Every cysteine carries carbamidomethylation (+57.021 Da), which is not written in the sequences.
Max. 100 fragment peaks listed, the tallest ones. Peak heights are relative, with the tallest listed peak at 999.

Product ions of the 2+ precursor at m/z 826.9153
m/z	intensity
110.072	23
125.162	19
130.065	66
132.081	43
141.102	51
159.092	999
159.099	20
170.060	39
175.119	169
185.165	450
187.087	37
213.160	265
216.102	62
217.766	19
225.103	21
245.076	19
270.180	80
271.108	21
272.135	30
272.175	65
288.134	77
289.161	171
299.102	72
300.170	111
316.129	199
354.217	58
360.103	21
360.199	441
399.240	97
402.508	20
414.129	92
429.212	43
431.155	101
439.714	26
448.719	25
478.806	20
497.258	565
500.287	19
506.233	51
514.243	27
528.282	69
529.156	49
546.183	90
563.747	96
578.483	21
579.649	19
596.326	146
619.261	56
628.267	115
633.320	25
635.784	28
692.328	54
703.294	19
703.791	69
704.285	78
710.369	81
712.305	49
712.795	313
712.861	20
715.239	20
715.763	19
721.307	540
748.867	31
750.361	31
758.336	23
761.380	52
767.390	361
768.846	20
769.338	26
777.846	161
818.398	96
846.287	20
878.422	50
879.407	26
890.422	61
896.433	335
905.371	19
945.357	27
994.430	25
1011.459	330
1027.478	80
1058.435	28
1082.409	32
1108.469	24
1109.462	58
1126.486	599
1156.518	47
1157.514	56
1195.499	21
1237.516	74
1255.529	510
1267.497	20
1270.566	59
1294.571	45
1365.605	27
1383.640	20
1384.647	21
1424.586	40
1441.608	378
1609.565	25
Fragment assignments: 110.072 (immonium H); 175.119 (y1); 270.180 (b3); 399.240 (y3-H2O); 514.243 (y8²⁺); 528.282 (y4-H2O); 633.320 (y5); 635.784 (y10²⁺); 692.328 (y11²⁺); 748.867 (y12²⁺); 761.380 (y6); 818.398 (precursor-NH3²⁺); 890.422 (y7); 1027.478 (y8); 1156.518 (y9); 1270.566 (y10); 1383.640 (y11); 1384.647 (y11 isotope)
Best candidate: VGILNEHEQSEIER (90%)
Formula: C69H113N21O26; Mass error: -0.3 ppm; Explained intensity: 10%; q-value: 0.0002; Order not fixed by the main ion series: V1-G2, S10-E13
Looks chimeric with: VLWEDDEGNVHANR [z=2] - 213.160 (b2); 289.161 (y2); 360.199 (y3); 497.258 (y4); 596.326 (y5); 710.369 (y6); 758.336 (b6); 767.390 (y7); 896.433 (y8); 1011.459 (y9); 1058.435 (b9); 1126.486 (y10); 1157.514 (b10); 1255.529 (y11); 1294.571 (b11); 1365.605 (b12); 1441.608 (y12)

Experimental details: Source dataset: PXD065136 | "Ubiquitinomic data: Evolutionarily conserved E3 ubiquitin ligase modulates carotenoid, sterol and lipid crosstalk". Source organism: Phaffia rhodozyma. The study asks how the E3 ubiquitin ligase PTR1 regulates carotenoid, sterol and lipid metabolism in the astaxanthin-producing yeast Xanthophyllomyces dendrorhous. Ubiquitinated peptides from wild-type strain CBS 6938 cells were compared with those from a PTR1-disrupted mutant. Sample details: strain: CBS 6938; genotype: wild type; material: cells; time: 12 h culture; extract: K-ε-GG ubiquitin remnant peptide enrichment. Digestion: trypsin. Peptides were fragmented with HCD and the spectra were recorded on Q Exactive HF-X.